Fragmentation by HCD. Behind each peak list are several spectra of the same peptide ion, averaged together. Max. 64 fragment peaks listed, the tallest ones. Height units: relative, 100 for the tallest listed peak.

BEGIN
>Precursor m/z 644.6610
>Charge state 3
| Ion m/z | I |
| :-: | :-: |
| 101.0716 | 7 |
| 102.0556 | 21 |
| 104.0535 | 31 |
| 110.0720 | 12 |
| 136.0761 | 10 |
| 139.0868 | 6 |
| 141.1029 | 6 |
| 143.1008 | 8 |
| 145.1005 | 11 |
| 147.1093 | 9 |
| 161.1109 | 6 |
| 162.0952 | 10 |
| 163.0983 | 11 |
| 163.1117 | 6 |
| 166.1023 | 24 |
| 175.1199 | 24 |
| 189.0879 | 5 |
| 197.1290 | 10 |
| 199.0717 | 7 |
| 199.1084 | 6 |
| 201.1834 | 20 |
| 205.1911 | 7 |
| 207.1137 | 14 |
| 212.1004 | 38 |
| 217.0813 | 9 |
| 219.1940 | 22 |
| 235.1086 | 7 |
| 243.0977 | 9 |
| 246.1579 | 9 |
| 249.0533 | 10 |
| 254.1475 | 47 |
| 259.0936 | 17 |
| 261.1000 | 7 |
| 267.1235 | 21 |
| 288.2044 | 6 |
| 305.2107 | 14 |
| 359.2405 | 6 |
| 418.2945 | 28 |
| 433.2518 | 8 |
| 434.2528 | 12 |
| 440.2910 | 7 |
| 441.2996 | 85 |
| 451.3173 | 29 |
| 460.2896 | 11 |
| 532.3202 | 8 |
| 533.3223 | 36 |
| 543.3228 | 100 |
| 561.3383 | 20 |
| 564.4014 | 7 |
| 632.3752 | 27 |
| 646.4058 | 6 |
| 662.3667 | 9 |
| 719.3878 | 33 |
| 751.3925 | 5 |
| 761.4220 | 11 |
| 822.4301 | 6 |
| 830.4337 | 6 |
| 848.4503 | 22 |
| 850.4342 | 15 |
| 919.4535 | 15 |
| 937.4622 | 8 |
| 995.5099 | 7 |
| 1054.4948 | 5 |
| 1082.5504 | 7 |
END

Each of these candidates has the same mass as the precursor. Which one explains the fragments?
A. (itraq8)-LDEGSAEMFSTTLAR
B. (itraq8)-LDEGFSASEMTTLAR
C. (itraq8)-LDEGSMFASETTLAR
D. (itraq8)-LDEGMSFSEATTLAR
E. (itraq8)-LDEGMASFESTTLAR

Select D ((itraq8)-LDEGMSFSEATTLAR).

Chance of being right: 0.99
Peak assignments: 175.1199 (y1), 246.1579 (y2), 359.2405 (y3), 460.2896 (y4), 561.3383 (y5), 632.3752 (y6), 761.4220 (y7), 848.4503 (y8), 995.5099 (y9), 1082.5504 (y10), 418.2945 (b1), 533.3223 (b2), 662.3667 (b3), 719.3878 (b4), 850.4342 (b5), 937.4622 (b6), 543.3228 (y5-H2O), 830.4337 (y8-H2O), 919.4535 (b6-H2O), 822.4301 (a5), 189.0879 (internal-SE-CO), 199.0717 (internal-SE-H2O), 207.1137 (internal-SF-CO), 217.0813 (internal-SE), 235.1086 (internal-SF), 102.0556 (imm. E), 104.0535 (imm. M), 305.2107 (intact tag)